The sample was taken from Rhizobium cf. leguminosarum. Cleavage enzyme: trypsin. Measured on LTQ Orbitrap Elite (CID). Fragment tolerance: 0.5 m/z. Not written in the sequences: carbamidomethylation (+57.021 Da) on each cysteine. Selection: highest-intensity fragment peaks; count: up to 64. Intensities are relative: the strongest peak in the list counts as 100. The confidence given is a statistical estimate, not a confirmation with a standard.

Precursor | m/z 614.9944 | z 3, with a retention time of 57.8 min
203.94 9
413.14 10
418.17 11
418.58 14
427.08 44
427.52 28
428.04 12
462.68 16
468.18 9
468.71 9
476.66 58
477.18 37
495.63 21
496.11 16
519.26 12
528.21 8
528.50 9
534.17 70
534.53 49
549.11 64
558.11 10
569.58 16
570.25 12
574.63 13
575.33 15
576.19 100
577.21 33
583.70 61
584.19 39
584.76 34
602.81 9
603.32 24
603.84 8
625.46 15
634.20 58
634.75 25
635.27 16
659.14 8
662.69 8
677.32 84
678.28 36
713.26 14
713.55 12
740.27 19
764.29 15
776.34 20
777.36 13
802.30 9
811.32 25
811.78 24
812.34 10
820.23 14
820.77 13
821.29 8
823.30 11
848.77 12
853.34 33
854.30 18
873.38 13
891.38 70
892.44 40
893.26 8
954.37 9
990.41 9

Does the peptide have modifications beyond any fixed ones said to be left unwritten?
Negative.

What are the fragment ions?
203.94	y2
418.17	y4
519.26	y5
576.19	y6
677.32	y7
776.34	y8
891.38	y9
990.41	y10
495.63	y10²⁺
413.14	b4
740.27	b8
853.34	b9
427.08	b9²⁺
476.66	b10²⁺
534.17	b11²⁺
583.70	b12²⁺
634.20	b13²⁺
662.69	b14²⁺
713.26	b15²⁺
764.29	b16²⁺
659.14	y7-H2O
811.32	b17-H2O²⁺
577.21	y6 iso1
678.28	y7 iso1
777.36	y8 iso1
854.30	b9 iso1
892.44	y9 iso1

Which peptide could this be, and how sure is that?
#1 AGHFAAGQLVDVTGTTIGK	0.99

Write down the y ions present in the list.
y2, y4, y5, y6, y7, y8, y9 and y10.